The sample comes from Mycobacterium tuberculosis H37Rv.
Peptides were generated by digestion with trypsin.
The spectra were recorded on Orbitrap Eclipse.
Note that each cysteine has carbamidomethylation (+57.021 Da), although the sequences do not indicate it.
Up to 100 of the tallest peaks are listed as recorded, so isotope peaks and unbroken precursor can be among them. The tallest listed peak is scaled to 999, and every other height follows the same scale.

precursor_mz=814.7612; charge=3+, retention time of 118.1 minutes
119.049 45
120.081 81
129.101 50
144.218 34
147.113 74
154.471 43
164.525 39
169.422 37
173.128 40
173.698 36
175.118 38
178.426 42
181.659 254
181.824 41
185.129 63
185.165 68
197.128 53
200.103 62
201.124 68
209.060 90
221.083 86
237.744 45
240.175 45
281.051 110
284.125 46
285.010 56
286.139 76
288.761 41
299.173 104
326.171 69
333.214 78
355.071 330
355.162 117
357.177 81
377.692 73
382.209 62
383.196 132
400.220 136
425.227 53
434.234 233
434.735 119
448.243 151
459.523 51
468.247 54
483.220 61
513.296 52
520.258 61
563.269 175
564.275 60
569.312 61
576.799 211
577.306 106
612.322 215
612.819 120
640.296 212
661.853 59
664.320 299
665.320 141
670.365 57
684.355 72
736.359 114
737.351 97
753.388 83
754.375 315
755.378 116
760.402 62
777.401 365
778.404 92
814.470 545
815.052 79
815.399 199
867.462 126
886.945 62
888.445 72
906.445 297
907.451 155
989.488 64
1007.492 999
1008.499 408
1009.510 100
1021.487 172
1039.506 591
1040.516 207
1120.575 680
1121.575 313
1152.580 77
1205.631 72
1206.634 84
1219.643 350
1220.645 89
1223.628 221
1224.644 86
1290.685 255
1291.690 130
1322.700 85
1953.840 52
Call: QAVTPADAIGDIAVITELTDDSVK
Match probability: 0.99
Modified residues: none; Calculated mass: 2441.2537 Da; Share of listed intensity explained: 63%; Protein's organism: Mycobacterium tuberculosis
Fragment annotation: 129.101 (y1-H2O) | 147.113 (y1) | 173.128 (int(VT-CO)) | 185.129 (int(AI)) | 200.103 (b2) | 201.124 (int(VT)) | 284.125 (int(PAD)) | 286.139 (int(IGD)) | 299.173 (b3) | 333.214 (y3) | 355.162 (int(PADA)) | 357.177 (int(DAIG)) | 382.209 (b4-H2O) | 383.196 (b4-NH3) | 400.220 (b4) | 448.243 (y4) | 468.247 (int(PADAI)) | 563.269 (y5) | 564.275 (y5 13C) | 664.320 (y6) | 665.320 (y6 13C) | 736.359 (b8-H2O) | 737.351 (b8-NH3) | 754.375 (b8) | 755.378 (b8 13C) | 777.401 (y7) | 778.404 (y7 13C) | 867.462 (b9) | 906.445 (y8) | 907.451 (y8 13C) | 989.488 (y9-H2O) | 1007.492 (y9) | 1008.499 (y9 13C) | 1009.510 (y9 13C2) | 1039.506 (b11) | 1040.516 (b11 13C) | 1120.575 (y10) | 1121.575 (y10 13C) | 1205.631 (b13-H2O) | 1206.634 (b13-H2O 13C) | 1219.643 (y11) | 1220.645 (y11 13C) | 1223.628 (b13) | 1290.685 (y12) | 1291.690 (y12 13C) | 1322.700 (b14)